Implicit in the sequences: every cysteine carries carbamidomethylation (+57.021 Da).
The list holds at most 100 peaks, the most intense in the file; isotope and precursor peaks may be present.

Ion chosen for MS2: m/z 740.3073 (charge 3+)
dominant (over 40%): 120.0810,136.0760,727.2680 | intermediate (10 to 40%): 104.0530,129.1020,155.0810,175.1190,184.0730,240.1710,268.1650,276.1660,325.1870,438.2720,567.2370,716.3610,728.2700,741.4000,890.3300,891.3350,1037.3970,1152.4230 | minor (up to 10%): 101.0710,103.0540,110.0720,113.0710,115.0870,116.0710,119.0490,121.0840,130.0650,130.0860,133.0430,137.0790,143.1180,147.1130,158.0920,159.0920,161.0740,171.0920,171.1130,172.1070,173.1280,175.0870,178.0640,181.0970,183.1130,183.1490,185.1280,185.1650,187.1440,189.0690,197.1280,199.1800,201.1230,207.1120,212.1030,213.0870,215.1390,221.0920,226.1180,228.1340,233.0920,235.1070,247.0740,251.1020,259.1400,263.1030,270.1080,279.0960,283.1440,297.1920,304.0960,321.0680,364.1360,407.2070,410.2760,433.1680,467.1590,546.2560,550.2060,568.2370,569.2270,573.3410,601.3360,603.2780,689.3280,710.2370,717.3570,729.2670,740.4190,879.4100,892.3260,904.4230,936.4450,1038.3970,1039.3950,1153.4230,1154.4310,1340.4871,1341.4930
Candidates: {"YDPGIGIYGMDFYCCMTR": 0.99}
Precursor mass error: +0.4 ppm | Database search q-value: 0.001 | From protein: Large ribosomal subunit protein uL5 (rpl-11, Q7RVN0) | Measured neutral mass: 2217.900 Da | Stretches of unproven order: Y1-D2, P3-G4
Fragment assignments: 104.05 immonium M, 120.08 immonium F, 121.08 immonium F 13C, 133.04 immonium C(cam), 136.08 immonium Y, 137.08 immonium Y 13C, 143.12 int(GI-CO), 155.08 int(PG), 158.09 y1-NH3, 161.07 int(GM-CO), 171.11 int(GI), 175.12 y1, 189.07 int(GM), 213.09 int(DP), 221.09 int(YG), 228.13 int(GIG), 235.11 int(DF-CO), 247.07 int(MD), 251.10 a2, 259.14 y2-NH3, 263.10 int(DF), 268.17 int(PGI), 270.11 int(DPG), 276.17 y2, 279.10 b2, 304.10 int(GMD), 321.07 int(CC), 325.19 int(PGIG), 364.14 y5^2+, 407.21 y3, 433.17 b4, 438.27 int(PGIGI), 467.16 int(YGMD), 546.26 b5, 550.21 y4-NH3, 567.24 y4, 568.24 y4 13C, 601.34 int(PGIGIY), 603.28 b6, 710.24 y5-NH3, 716.36 b7, 727.27 y5, 728.27 y5 13C, 729.27 y5 13C2, 890.33 y6, 891.34 y6 13C, 936.45 b9, 1037.40 y7, 1038.40 y7 13C, 1039.40 y7 13C2, 1152.42 y8, 1153.42 y8 13C, 1154.43 y8 13C2, 1340.49 y10, 1341.49 y10 13C

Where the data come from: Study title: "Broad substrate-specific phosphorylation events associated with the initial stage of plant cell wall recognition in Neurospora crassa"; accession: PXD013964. The material is from Neurospora crassa. The sample: strain: FGSC 2489; genotype: wild type; medium: Vogel's salts, pre-grown on 2% sucrose; treatment: glucomannodextrins; dose: 2 mM; time: 2 minute. Digestion was done with trypsin. Mass spectrometer used: Q Exactive.